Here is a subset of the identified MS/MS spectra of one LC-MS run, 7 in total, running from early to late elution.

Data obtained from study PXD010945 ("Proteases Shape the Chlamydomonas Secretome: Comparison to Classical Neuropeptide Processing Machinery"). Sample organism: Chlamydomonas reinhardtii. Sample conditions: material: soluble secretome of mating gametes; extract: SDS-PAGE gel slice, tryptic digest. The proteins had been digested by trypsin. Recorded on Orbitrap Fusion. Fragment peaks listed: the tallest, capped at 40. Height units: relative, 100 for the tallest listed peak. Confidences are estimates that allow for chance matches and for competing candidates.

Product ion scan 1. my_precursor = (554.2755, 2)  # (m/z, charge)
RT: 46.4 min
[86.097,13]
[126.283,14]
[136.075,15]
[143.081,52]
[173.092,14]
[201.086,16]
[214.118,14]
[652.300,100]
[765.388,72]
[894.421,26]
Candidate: AAAELGYEGAR
Confidence: probable
Mass error: +0.7 ppm | Order not shown by the fragments: G6-R11
What each peak is: imm. L/I 86.097; imm. Y 136.075; b2 143.081; internal AE-CO 173.092; internal AE 201.086; b3 214.118; y6 652.300; y7 765.388; y8 894.421

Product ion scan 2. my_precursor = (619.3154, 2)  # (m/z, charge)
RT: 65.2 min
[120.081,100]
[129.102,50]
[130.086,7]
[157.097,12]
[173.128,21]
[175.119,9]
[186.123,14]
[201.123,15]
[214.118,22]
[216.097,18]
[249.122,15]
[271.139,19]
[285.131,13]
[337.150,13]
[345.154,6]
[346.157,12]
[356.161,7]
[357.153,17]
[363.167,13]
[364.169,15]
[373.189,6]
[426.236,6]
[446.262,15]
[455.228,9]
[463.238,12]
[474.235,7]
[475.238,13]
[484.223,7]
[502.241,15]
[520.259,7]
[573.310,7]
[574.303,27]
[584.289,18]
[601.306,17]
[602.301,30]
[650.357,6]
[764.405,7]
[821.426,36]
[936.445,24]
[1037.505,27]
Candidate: VTTDGGGGFASLR
Confidence: probable
Mass error: +5.2 ppm | Order not shown by the fragments: V1-T2, G8-L12
What each peak is: imm. F 120.081; a2 173.128; y1 175.119; b2 201.123; internal GFAS 363.167; y6 650.357; y8 764.405; y9 821.426; y10 936.445; y11 1037.505

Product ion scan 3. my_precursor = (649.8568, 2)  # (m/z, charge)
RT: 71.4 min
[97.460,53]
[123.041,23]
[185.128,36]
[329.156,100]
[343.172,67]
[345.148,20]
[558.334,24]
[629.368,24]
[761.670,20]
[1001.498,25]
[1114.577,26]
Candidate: ALLEDQAALQAR
Confidence: probable
Mass error: +0.0 ppm | Order not shown by the fragments: A1-L2, E4-Q6, A8-R12
What each peak is: b2 185.128; y5 558.334; y6 629.368; y9 1001.498; y10 1114.577

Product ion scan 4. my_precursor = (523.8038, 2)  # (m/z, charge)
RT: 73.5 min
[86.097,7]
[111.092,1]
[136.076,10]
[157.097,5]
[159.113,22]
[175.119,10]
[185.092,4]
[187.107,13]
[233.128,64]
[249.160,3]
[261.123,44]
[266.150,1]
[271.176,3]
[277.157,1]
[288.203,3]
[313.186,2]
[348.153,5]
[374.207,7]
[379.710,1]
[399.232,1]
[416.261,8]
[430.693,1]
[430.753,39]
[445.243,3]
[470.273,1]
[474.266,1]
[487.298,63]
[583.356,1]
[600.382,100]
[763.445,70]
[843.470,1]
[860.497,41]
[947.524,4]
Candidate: VSPYIAQLR
Confidence: secure
Mass error: +1.0 ppm | Order not shown by the fragments: none
What each peak is: imm. L/I 86.097; imm. Y 136.076; internal SP-CO 157.097; a2 159.113; y1 175.119; internal SP 185.092; b2 187.107; internal PY-CO 233.128; internal YI-CO 249.160; internal PY 261.123; b3-H2O 266.150; y2-NH3 271.176; internal YI 277.157; y2 288.203; internal IAQ 313.186; internal SPY 348.153; internal PYI 374.207; y3-NH3 399.232; y3 416.261; y7++ 430.753; internal PYIA 445.243; y4-NH3 470.273; y8++ 474.266; y4 487.298; y5-NH3 583.356; y5 600.382; y6 763.445; y7-NH3 843.470; y7 860.497; y8 947.524

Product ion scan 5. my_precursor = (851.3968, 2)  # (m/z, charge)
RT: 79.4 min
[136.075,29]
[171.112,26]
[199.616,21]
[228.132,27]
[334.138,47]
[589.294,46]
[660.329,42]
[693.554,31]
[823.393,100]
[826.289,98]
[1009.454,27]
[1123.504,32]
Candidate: YSTVQNWYAGDVNGK
Confidence: probable
Mass error: -0.2 ppm | Order not shown by the fragments: Y1-Q5, G10-K15
What each peak is: imm. Y 136.075; internal VQ 228.132; b3-H2O 334.138; y6 589.294; y7 660.329; y8 823.393; y9 1009.454; y10 1123.504

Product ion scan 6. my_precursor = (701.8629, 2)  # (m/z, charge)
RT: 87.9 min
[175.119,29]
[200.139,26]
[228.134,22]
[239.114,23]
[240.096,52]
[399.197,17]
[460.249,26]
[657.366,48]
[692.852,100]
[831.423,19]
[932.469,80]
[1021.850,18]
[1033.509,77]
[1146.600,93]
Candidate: QQLTTELEGLDR
Confidence: secure
Mass error: +0.9 ppm | Order not shown by the fragments: E6-E8, G9-D11
What each peak is: y1 175.119; b2-H2O 239.114; b2-NH3 240.096; y4 460.249; parent-H2O++ 692.852; y7 831.423; y8 932.469; y9 1033.509; y10 1146.600

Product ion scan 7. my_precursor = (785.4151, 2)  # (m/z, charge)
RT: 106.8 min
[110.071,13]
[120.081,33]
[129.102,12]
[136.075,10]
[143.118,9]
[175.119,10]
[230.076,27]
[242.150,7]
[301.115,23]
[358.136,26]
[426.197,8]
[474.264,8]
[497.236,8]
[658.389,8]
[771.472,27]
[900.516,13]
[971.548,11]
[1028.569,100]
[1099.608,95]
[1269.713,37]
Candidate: NDAGLAGAELALAVER
Confidence: secure
Mass error: -0.1 ppm | Order not shown by the fragments: N1-D2, A11-L12, A13-E15
What each peak is: y1 175.119; b2 230.076; internal AGL 242.150; b3 301.115; b4 358.136; y4 474.264; y6 658.389; y7 771.472; y8 900.516; y9 971.548; y10 1028.569; y11 1099.608; y13 1269.713